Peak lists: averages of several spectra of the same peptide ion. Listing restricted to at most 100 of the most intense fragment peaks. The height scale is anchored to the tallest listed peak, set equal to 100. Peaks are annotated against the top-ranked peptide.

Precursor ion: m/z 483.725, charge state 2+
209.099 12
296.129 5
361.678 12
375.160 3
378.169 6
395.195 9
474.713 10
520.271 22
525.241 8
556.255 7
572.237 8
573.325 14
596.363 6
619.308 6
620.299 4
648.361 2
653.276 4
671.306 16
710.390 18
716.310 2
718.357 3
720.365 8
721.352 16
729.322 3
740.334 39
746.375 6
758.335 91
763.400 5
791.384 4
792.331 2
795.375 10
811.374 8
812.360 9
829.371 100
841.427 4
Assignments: 395.195 (y3+), 671.306 (y5+), 758.335 (y6+), 829.371 (y7+), 209.099 (b2+), 296.129 (b3+), 572.237 (b5+), 792.331 (b7+), 378.169 (y3-NH3+), 740.334 (y6-H2O+), 811.374 (y7-H2O+), 812.360 (y7-NH3+), 474.713 (precursor-H2O++)
Candidates:
1. HASFEYGR (confidence 0.99)
PTMs: none | Chemical formula: C43H59N13O13 | Calculated mass: 965.4355 Da | Intensity explained: 65% | Cleavages seen: 5 of 7 | Stretches of unproven order: F4-E5, Y6-G7

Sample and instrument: Organism of origin: Zea mays. These are CID spectra.